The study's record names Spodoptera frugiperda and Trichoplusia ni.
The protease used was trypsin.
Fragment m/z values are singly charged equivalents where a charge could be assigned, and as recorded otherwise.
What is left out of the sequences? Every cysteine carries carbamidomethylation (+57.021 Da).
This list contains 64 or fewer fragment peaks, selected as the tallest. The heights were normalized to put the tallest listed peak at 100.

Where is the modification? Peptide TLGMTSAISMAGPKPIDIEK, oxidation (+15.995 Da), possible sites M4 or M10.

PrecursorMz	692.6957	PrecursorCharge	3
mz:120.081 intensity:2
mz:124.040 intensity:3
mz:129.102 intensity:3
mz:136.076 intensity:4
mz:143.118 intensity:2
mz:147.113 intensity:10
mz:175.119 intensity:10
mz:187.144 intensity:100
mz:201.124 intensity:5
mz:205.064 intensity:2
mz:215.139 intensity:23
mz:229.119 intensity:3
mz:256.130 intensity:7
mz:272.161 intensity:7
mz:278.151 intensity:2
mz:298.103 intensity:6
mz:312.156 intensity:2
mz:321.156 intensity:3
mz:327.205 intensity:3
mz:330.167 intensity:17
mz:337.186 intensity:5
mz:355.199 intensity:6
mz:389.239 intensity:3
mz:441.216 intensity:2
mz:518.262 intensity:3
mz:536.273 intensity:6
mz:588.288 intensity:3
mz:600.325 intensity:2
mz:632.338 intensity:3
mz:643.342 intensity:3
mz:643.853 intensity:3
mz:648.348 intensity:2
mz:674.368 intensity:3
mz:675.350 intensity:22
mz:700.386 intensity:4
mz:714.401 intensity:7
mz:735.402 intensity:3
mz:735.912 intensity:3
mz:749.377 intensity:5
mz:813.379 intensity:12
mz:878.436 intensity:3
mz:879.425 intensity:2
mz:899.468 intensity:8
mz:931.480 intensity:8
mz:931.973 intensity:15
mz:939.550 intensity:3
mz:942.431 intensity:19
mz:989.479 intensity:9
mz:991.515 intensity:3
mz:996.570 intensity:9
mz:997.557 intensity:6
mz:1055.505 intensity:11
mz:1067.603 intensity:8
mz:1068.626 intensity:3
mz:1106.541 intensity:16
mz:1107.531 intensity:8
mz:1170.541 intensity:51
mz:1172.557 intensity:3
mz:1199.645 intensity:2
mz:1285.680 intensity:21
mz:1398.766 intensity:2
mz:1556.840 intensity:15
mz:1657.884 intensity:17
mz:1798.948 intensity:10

y12 at 1285.680, y15 at 1556.840 and y16 at 1657.884 can be explained by M4 but not by M10. The site is M4, that is, TLGM[+15.9949]TSAISMAGPKPIDIEK.

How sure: 99%
Marked peaks: y1 = 147.113; y3 = 389.239; y6 = 714.401; y8 = 939.550; y9 = 996.570; y10 = 1067.603; y12 = 1285.680; y12++ = 643.342; y13 = 1398.766; y14++ = 735.402; y15 = 1556.840; y16 = 1657.884; y18++ = 931.480; b2 = 215.139; b3 = 272.161; b9 = 878.436; y1-H2O = 129.102; y5-NH3 = 600.325; b4-CH4SO = 355.199; a2 = 187.144; internal-IS = 201.124; internal-GM[+15.9949] = 205.064; internal-ID = 229.119